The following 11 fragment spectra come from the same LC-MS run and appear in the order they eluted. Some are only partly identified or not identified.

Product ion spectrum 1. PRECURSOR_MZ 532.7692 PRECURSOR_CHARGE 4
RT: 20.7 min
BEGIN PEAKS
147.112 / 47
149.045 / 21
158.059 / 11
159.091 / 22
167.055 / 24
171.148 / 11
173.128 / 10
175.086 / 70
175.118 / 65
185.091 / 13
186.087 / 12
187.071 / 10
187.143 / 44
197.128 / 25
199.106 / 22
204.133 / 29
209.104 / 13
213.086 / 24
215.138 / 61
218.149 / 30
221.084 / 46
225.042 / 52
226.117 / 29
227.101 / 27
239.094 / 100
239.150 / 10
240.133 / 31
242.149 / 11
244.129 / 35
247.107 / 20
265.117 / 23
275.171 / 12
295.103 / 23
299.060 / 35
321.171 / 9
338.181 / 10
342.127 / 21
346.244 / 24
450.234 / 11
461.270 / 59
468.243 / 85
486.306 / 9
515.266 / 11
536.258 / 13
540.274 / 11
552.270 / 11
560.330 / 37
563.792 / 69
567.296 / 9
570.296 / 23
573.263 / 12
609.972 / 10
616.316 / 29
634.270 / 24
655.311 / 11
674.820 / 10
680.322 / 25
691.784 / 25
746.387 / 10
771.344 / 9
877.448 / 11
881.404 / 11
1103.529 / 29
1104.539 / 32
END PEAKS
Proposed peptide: EIKDPDAQKPEDW[+15.9949]VDKAK - long shot
Labelled peaks: 468.24 b4-H2O, 215.14 a2, 461.27 y4, 147.11 y1, 1104.54 y9 13C, 218.15 y2, 616.32 y10++, 1103.53 y9, 680.32 b6-H2O, 346.24 y3, 159.09 immonium W, 342.13 PED internal, 552.27 y9++, 540.27 PDAQK internal, 674.82 b12-H2O++

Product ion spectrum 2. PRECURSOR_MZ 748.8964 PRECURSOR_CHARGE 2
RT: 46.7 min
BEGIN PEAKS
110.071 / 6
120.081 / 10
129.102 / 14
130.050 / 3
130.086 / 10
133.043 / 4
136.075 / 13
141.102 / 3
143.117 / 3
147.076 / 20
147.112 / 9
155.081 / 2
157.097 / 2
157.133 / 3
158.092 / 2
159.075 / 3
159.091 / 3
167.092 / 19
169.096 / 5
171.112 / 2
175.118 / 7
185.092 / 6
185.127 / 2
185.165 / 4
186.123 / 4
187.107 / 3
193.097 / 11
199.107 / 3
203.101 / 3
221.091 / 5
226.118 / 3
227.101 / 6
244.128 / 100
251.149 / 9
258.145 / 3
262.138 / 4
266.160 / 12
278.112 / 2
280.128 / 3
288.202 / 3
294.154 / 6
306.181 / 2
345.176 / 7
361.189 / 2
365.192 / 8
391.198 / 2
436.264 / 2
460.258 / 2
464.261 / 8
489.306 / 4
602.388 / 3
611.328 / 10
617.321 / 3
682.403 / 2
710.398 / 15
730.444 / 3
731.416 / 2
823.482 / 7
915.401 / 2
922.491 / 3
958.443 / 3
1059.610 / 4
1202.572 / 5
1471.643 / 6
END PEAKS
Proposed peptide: LHNVFVIGNGTTPQ - near certain
Elemental formula: C67H105N19O20
Labelled peaks: 244.13 y2, 147.08 y1, 710.40 b6, 120.08 immonium F, 611.33 b5, 251.15 b2, 464.26 b4, 365.19 b3, 823.48 b7, 345.18 y3, 185.09 TT-H2O internal, 110.07 immonium H, 227.10 y2-NH3, 159.08 GT internal, 199.11 TP internal, 130.05 y1-NH3, 143.12 IG-CO internal, 226.12 y2-H2O, 203.10 TT internal, 682.40 a6, 171.11 IG internal, 436.26 a4, 361.19 NVF internal

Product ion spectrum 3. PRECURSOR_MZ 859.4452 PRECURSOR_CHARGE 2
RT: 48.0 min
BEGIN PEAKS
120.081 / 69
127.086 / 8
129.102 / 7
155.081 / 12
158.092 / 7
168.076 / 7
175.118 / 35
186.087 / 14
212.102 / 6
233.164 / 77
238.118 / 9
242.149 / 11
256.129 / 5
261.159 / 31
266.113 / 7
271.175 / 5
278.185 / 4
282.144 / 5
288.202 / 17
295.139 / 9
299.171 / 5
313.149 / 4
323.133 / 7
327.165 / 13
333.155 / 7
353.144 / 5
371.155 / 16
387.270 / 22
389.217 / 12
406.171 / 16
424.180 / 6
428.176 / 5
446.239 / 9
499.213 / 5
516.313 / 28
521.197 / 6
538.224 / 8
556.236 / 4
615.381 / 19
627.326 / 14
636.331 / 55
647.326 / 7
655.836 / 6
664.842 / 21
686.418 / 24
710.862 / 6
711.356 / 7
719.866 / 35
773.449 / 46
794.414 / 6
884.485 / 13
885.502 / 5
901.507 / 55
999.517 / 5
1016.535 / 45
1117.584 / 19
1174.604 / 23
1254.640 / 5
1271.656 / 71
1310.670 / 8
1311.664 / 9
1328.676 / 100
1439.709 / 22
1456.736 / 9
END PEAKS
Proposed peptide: FLQGPGTDQSAVEVIR via the M+1 peak - very likely
Elemental formula: C75H121N21O25
Labelled peaks: 1328.68 y13, 233.16 a2, 1271.66 y12, 120.08 immonium F, 636.33 y12++, 901.51 y8, 773.45 y7, 1016.54 y9, 719.87 y14-H2O++, 175.12 y1, 261.16 b2, 516.31 y4, 686.42 y6, 1174.60 y11, 387.27 y3, 1439.71 y14-NH3, 664.84 y13++, 1117.58 y10, 615.38 y5, 288.20 y2, 371.16 PGTD internal, 186.09 QG internal, 627.33 y12-H2O++, 884.49 y8-NH3, 389.22 b3, 155.08 GP internal, 242.15 LQ internal, 1456.74 y14, 238.12 PGT-H2O internal, 446.24 b4, 1311.66 y13-H2O 13C, 127.09 GP-CO internal, 1310.67 y13-H2O, 158.09 y1-NH3, 655.84 y13-H2O++, 212.10 GPG internal, 256.13 PGT internal, 499.21 PGTDQ internal, 999.52 y9-NH3, 1254.64 y12-NH3, 299.17 LQG internal, 271.18 y2-NH3, 313.15 GPGT internal

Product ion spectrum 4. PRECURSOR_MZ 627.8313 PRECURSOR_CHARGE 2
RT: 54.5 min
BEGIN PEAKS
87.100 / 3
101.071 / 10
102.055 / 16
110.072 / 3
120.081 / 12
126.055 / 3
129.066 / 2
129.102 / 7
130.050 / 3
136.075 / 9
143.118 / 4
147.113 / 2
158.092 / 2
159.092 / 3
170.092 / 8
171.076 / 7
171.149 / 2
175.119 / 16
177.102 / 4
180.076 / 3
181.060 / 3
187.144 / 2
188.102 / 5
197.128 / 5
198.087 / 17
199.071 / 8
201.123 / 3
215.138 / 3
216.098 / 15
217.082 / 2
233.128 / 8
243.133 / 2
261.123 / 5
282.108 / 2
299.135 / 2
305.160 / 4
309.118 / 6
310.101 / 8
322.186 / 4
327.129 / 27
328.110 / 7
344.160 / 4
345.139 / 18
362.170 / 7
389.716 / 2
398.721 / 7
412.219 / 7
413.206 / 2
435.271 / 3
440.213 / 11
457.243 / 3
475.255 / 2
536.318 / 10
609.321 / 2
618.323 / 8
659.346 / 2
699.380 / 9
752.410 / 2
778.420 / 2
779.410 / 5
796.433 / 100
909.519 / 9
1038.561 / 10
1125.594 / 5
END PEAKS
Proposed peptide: QSEIPYTIFR via the M+1 peak - near certain
Elemental formula: C58H88N14O17
Labelled peaks: 796.43 y6, 327.13 b3-H2O, 345.14 b3, 198.09 b2-H2O, 102.06 immonium E, 175.12 y1, 216.10 b2, 120.08 immonium F, 440.21 b4-H2O, 536.32 y4, 101.07 a1, 1038.56 y8, 699.38 y5, 136.08 immonium Y, 909.52 y7, 199.07 b2-NH3, 618.32 p-H2O++, 233.13 PY-CO internal, 362.17 PYT internal, 328.11 b3-NH3, 398.72 y6++, 779.41 y6-NH3, 188.10 a2, 261.12 PY internal, 197.13 TI-H2O internal, 1125.59 y9, 305.16 y2-NH3, 322.19 y2, 344.16 PYT-H2O internal, 215.14 TI internal, 435.27 y3, 475.26 IPYT internal, 158.09 y1-NH3, 778.42 y6-H2O, 217.08 SE internal, 389.72 y6-H2O++, 243.13 EI internal, 187.14 TI-CO internal

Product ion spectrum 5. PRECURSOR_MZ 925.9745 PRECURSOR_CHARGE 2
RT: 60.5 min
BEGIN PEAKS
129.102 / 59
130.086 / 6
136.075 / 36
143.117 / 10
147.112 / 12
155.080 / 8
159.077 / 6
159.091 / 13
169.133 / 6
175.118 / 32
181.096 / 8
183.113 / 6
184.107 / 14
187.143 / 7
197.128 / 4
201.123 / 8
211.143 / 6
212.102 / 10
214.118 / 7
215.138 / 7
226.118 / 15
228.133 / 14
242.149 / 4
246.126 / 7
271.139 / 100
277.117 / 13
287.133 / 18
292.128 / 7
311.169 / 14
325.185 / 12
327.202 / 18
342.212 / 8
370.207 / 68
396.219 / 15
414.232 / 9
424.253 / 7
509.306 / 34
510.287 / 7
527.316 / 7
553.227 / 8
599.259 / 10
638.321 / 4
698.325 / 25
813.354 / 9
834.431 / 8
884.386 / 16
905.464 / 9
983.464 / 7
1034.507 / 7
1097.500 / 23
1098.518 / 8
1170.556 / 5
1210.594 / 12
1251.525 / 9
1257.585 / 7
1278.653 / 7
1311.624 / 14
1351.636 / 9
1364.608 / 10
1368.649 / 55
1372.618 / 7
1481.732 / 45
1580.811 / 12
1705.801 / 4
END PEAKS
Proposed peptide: [+57.0215]-VNVIGTLNVADVC[+57.0215]YTR - likely
Labelled peaks: 271.14 b2, 370.21 b3, 129.10 a1, 1368.65 y12, 1481.73 y13, 136.08 immonium Y, 175.12 y1, 698.33 y5, 1097.50 y9, 327.20 NVI internal, 884.39 y7, 1311.62 y11, 228.13 LN internal, 1210.59 y10, 1580.81 y14, 599.26 y4, 1351.64 y12-NH3, 813.35 y6, 342.21 a3, 214.12 NV internal, 187.14 TL-CO internal, 983.46 y8, 215.14 TL internal, 159.08 GT internal, 197.13 TL-H2O internal

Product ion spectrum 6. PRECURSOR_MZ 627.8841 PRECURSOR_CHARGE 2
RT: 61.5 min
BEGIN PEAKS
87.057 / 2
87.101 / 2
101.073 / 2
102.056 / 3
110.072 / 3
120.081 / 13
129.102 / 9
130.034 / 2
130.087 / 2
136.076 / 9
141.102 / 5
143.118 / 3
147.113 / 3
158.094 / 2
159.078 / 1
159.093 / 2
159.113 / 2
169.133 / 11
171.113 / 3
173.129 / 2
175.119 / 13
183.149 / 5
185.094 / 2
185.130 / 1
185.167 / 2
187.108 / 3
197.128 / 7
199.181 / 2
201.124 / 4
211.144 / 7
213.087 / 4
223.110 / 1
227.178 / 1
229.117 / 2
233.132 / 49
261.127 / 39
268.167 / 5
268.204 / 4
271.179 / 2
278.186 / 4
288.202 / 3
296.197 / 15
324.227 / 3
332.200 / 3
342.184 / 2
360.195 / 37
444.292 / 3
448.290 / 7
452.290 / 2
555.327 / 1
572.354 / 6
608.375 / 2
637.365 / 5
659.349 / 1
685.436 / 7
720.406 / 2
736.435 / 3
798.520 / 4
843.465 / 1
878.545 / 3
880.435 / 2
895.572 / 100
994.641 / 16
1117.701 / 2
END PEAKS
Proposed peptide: M[+15.9949]IVPLIQGVLR - near certain
Elemental formula: C57H103N15O14S
Labelled peaks: 895.57 y8, 233.13 a2, 261.13 b2, 360.20 b3, 994.64 y9, 296.20 b3-CH4SO, 175.12 y1, 448.29 y8++, 211.14 PL internal, 685.44 y6, 197.13 b2-CH4SO, 572.35 y5, 183.15 PL-CO internal, 798.52 y7, 878.55 y8-NH3, 444.29 y4, 332.20 a3, 288.20 y2, 324.23 PLI internal, 199.18 LI-CO internal, 342.18 b3-H2O, 608.38 PLIQGV internal, 158.09 y1-NH3, 271.18 y2-NH3, 452.29 PLIQ internal, 555.33 y5-NH3, 227.18 LI internal

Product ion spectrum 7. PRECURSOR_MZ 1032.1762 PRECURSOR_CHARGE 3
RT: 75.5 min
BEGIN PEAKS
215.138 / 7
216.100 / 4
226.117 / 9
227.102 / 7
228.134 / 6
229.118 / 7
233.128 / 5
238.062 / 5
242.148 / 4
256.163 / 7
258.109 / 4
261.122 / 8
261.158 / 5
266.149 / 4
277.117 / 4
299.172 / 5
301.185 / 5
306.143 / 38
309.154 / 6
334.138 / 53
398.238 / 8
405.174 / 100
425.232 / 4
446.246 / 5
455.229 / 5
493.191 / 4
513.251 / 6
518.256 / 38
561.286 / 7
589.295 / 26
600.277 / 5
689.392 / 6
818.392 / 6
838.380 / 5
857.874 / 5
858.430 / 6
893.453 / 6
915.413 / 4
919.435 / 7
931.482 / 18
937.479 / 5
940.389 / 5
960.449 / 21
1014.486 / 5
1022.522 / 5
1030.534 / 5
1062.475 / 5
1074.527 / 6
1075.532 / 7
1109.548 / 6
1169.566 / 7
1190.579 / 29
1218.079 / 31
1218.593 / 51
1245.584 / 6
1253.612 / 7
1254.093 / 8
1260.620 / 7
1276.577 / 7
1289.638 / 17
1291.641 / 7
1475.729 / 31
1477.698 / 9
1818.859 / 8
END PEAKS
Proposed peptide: [+57.0215]-FEALAAPGATFGSGWVWVC[+57.0215]VNQKGDELK - long shot
Labelled peaks: 405.17 b3, 334.14 b2, 518.26 b4, 306.14 a2, 1475.73 y12, 1218.08 y22++, 1190.58 b12, 589.30 b5, 931.48 y8, 1289.64 y11, 226.12 APG internal, 561.29 y5, 1169.57 y21++, 1253.61 y23++, 256.16 ALA internal, 689.39 y6, 1030.53 y9

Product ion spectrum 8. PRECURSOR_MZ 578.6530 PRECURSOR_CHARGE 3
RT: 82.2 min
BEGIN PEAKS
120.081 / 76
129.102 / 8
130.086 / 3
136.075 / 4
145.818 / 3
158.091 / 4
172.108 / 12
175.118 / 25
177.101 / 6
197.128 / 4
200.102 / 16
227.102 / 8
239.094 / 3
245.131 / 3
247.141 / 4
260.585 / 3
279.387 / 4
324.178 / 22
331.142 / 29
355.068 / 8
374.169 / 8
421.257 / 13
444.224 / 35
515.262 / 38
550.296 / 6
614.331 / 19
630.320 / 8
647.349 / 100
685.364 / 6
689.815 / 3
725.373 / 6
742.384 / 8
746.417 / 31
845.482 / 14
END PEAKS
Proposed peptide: [+57.0215]-AAMLAVAGFVVPEFVR - likely
Labelled peaks: 647.35 y5, 120.08 immonium F, 515.26 b5, 444.22 b4, 746.42 y6, 331.14 b3, 175.12 y1, 324.18 y5++, 614.33 b6, 200.10 b2, 845.48 y7, 421.26 y3, 172.11 a2, 742.38 b8, 227.10 PE internal, 374.17 PEF internal, 630.32 y5-NH3, 550.30 y4, 685.36 b7, 197.13 VP internal, 247.14 FV internal, 158.09 y1-NH3, 245.13 ML internal

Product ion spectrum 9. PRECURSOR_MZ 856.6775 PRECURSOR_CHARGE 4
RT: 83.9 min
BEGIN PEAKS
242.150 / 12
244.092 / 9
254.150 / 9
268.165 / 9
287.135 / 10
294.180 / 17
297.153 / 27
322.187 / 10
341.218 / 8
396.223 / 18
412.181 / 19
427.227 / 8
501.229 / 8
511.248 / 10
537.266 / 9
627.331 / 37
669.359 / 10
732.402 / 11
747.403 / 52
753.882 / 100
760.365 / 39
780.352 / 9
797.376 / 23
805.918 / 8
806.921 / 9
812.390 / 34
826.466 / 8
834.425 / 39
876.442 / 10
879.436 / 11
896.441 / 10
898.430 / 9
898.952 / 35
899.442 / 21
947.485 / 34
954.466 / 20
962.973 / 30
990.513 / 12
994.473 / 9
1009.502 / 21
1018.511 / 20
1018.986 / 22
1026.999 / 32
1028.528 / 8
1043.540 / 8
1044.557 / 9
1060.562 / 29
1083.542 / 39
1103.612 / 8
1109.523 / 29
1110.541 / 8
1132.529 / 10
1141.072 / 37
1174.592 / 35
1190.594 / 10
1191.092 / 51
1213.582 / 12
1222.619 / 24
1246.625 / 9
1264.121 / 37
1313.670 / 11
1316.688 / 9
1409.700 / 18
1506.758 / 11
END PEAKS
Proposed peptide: NTAVDPQAVFVDIQQEGLEDYREQLLEFR via the M+1 peak - near certain
Elemental formula: C151H232N40O51
Labelled peaks: 1191.09 y19++ 13C, 1083.54 y17++, 834.43 y13++, 627.33 y9++, 1264.12 y20++, 1141.07 y18++, 898.95 y14++, 1027.00 y16++, 962.97 y15++, 297.15 PQA internal, 797.38 b8, 954.47 y15-NH3++, 412.18 DPQA internal, 396.22 PQAV internal, 1313.67 y21++, 879.44 b9-NH3, 1190.59 y19++, 322.19 y2, 1132.53 y18-NH3++, 287.14 b3, 896.44 b9, 780.35 b8-NH3, 501.23 b5, 805.92 y12++

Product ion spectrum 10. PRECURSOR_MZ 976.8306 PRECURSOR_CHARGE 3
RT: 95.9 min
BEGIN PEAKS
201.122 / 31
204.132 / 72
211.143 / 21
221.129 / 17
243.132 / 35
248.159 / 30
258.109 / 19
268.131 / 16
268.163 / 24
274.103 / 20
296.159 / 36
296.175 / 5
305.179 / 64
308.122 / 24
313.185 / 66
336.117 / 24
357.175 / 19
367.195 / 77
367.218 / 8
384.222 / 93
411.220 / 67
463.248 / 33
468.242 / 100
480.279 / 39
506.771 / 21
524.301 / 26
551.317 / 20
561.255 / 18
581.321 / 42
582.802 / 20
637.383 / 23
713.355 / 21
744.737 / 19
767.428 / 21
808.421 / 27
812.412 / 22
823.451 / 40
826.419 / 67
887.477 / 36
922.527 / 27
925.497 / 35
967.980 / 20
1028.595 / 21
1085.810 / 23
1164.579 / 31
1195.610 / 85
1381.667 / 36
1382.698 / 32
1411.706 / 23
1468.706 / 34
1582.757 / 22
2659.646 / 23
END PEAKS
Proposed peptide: QALAIAEEVSSTFLSGESDAVE[+57.0215]LLYTK - likely
Labelled peaks: 384.22 b4, 1195.61 y10, 367.20 b4-NH3, 411.22 y3, 826.42 b8, 313.19 b3, 823.45 y6, 480.28 b5-NH3, 1381.67 y12, 296.16 b3-NH3, 925.50 b9, 1468.71 y13, 201.12 LS internal, 248.16 y2, 922.53 y7, 808.42 b8-H2O, 524.30 y4, 637.38 y5, 274.10 SGE internal, 551.32 b6-NH3, 357.18 AVE[+57.0215] internal

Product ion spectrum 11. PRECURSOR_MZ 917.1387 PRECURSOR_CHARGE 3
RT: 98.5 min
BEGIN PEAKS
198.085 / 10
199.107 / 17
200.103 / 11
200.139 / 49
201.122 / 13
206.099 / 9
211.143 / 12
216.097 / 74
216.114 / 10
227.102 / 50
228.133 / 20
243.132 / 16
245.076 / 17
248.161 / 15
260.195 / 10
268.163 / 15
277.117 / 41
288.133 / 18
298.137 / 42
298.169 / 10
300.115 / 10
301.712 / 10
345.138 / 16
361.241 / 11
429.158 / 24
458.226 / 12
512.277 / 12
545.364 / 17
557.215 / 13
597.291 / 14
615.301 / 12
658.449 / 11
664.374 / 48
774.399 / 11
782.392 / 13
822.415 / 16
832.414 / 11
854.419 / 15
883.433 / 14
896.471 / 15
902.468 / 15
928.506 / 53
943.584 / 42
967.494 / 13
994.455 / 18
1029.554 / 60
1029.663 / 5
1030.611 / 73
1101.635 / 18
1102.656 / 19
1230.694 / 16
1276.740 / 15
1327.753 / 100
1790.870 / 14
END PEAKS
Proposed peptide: NTELGVTWLEDYPEASGDLLALLTK via the M+1 peak - near certain
Elemental formula: C124H194N28O42
Labelled peaks: 1327.75 y13, 216.10 b2, 1030.61 y10, 227.10 PE internal, 664.37 y13++, 943.58 y9, 298.14 PEA internal, 1101.64 y11, 288.13 TW internal, 545.36 y5, 199.11 PE-CO internal, 245.08 ED internal, 1230.69 y12, 243.13 EL internal, 345.14 b3, 248.16 y2, 883.43 b8-H2O, 597.29 b6-NH3, 201.12 VT internal, 557.22 PEASGD internal, 458.23 b4, 658.45 y6, 361.24 y3, 198.09 b2-H2O

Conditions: The sample was sourced from Phaeodactylum tricornutum. Experimental condition: material: cells. Protein cleavage by trypsin. Instrument = Q Exactive Plus.